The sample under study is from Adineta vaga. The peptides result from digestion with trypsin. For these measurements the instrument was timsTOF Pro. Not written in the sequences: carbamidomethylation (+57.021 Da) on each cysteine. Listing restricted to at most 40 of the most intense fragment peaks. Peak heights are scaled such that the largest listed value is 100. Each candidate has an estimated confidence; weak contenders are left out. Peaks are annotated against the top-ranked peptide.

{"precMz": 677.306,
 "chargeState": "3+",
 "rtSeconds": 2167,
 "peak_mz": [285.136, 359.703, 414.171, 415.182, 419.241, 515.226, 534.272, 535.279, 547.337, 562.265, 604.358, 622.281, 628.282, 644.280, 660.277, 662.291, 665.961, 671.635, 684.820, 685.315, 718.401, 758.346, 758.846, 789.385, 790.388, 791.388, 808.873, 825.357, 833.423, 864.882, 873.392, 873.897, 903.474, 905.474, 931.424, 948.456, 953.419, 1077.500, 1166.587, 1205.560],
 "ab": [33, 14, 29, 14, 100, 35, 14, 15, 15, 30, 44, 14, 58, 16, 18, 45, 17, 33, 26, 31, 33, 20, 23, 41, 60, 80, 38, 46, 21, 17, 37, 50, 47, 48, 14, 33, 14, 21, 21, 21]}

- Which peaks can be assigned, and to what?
  419.241 -> y3 +PFR, 547.337 -> y4 +K, 604.358 -> y5 +G, 718.401 -> y6 +N, 359.703 -> y6^2, 833.423 -> y7 +D, 948.456 -> y8 +D, 1077.500 -> y9 +E, 1205.560 -> y10 +Q, 684.820 -> y11^2 +Y, 758.346 -> y12^2 +F, 808.873 -> y13^2 +T, 873.392 -> y14^2 +E, 628.282 -> y15^3 +H, 285.136 -> b2 +FH, 515.226 -> b4 +ET, 662.291 -> b5 +F, 825.357 -> b6 +Y, 953.419 -> b7 +Q, 931.424 -> y8-17, 864.882 -> y14-17^2, 644.280 -> b5-18, 671.635 -> prec-17^3, 758.846 -> y12^2 13C, 873.897 -> y14^2 13C

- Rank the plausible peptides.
  FHETFYQEDDNGKPFR (prob. 99%)